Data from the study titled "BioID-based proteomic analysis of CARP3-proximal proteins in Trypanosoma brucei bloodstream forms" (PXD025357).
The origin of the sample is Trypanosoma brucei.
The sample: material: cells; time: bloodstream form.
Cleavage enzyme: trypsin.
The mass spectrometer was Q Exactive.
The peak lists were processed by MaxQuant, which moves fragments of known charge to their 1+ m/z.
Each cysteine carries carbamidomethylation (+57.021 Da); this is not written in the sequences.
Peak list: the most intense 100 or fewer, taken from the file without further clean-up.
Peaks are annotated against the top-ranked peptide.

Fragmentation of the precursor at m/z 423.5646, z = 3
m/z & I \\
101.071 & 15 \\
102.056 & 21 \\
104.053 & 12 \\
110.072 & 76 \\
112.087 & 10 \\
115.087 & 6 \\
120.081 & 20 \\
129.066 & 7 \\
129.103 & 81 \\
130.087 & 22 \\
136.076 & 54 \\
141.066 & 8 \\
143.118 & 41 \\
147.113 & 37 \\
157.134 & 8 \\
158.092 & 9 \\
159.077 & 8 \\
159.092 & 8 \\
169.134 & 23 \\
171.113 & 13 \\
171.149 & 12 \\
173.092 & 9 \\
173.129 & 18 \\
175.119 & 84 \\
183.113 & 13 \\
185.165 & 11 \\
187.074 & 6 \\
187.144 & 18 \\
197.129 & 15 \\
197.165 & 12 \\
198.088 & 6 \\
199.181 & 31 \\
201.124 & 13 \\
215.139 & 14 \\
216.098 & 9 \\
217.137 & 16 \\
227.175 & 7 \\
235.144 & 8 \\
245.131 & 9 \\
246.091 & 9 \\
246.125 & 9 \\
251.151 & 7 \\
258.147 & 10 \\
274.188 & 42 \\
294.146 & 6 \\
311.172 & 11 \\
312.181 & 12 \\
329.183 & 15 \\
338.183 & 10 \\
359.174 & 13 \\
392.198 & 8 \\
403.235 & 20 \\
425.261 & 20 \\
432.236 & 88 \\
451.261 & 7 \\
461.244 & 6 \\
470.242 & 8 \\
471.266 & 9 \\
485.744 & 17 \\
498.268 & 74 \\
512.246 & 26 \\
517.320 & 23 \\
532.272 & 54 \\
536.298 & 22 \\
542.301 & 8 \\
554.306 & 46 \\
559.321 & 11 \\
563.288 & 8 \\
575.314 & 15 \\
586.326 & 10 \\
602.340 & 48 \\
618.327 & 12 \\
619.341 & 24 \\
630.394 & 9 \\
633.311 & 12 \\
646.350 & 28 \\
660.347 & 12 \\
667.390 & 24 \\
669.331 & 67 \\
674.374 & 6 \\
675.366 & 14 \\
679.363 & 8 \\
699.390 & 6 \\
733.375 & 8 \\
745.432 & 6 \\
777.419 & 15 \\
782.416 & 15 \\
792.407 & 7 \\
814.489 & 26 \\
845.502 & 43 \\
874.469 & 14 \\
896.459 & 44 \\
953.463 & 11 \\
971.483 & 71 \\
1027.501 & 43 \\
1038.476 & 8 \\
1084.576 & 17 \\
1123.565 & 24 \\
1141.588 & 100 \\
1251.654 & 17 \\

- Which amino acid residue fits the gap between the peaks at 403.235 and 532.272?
  gap=129.037; residue=glutamate (E); residue mass=129.043

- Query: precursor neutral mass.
  With 1.00728 as the proton mass, (m/z − 1.00728) × 3 = 1267.672 Da.

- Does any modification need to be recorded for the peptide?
  Modifications to report: none.

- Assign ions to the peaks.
  y1 +R	175.119
y2 +V	274.188
y3 +E	403.235
y4 +E	532.272
y5 +H	669.331
y6 +L	782.416
y7 +N	896.459
y8 +M	1027.501
y1-NH3	158.092
y9-NH3	1123.565
b4-NH3	470.242
int. LMN	359.174
imm(E)	102.056
imm(M)	104.053
imm(H)	110.072
imm(R-NH3)	112.087

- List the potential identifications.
  KLMNLHEEVR
Conf.: 0.99

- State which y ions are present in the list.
  y1, y2, y3, y4, y5, y6, y7 and y8.

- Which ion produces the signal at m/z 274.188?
  What appears at m/z 274.188 is y2, namely the last 2 residues (VR), charge 1+.